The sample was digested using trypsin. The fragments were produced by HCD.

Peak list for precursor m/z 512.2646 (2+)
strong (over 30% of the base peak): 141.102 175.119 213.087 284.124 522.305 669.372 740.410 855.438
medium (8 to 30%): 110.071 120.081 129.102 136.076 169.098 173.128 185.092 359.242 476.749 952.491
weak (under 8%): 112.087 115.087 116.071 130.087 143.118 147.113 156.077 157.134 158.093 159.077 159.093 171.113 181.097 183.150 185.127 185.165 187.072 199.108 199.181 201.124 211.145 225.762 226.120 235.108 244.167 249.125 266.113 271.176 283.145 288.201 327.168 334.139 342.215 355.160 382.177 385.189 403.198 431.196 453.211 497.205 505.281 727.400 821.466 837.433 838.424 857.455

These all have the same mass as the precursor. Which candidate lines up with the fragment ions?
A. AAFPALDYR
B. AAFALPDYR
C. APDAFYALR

Best fit: C
In terms of matched b and y ions, the counts are 4 for A, 4 for B and 12 for C.

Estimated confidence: 99%
Fragment ions:
y7: 855.44
y6: 740.41
internal PD: 213.09
y5: 669.37
a2: 141.10
b3: 284.12
y4: 522.31
y1: 175.12
imm(F): 120.08
imm(Y): 136.08
internal PD-CO: 185.09
y8²⁺: 476.75
b2: 169.10
y3: 359.24
y8: 952.49
internal AL-CO: 157.13
y2-NH3: 271.18
y3-NH3: 342.22
b4: 355.16
b3-H2O: 266.11
internal AFY: 382.18
internal DAF: 334.14
y1-NH3: 158.09
y2: 288.20
internal AL: 185.13
a4: 327.17
internal PDAF: 431.20
y4-NH3: 505.28
internal DA-CO: 159.08
internal DA: 187.07
y7-H2O: 837.43
imm(R-NH3): 112.09
internal YA: 235.11
internal DAFY: 497.21
internal AFYA: 453.21